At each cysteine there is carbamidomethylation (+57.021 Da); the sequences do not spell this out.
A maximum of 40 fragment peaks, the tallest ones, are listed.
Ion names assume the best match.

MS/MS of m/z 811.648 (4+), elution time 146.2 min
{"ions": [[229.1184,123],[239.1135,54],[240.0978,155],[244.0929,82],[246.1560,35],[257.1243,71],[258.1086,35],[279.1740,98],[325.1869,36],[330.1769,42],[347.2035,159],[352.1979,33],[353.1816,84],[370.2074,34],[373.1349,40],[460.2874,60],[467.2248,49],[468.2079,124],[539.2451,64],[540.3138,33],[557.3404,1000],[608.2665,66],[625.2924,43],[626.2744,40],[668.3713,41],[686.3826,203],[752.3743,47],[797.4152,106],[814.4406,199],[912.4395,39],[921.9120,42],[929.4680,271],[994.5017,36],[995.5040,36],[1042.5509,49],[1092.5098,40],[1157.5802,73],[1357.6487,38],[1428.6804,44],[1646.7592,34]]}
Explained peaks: 246.1560 y2; 347.2035 y3; 460.2874 y4; 557.3404 y5; 279.1740 y5^2+; 686.3826 y6; 814.4406 y7; 929.4680 y8; 1042.5509 y9; 1157.5802 y10; 257.1243 b2; 370.2074 b3; 330.1769 y3-NH3; 540.3138 y5-NH3; 668.3713 y6-H2O; 797.4152 y7-NH3; 912.4395 y8-NH3; 1428.6804 y25-H2O^2+; 239.1135 b2-H2O; 240.0978 b2-NH3; 352.1979 b3-H2O; 353.1816 b3-NH3; 467.2248 b4-H2O; 468.2079 b4-NH3; 539.2451 b5-NH3; 625.2924 b6-H2O; 626.2744 b6-NH3; 921.9120 b16-H2O^2+; 1092.5098 b19-H2O^2+; 229.1184 int LD; 244.0929 int DQ; 258.1086 int QE; 373.1349 int DQE
Call: QQLDASMADTFLEHLCLLDIDQEPITAR (90%)
Mods: only the fixed ones; Chemical formula: C139H223N37O48S2; Bond coverage: 11 of 27; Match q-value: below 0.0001; Source protein: Pyruvate kinase (pklr, A0A8C4E580); Protein positions: 133-160; Precursor neutral mass: 3242.563 Da; Residues whose order the peaks leave open: D4-L18, A27-R28

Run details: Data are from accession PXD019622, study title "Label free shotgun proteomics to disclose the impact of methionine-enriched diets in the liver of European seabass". Source species: Dicentrarchus labrax. Sample conditions: material: liver; time: 85 days of feeding. Enzyme used for proteolysis: trypsin. Instrument for these spectra: Q Exactive.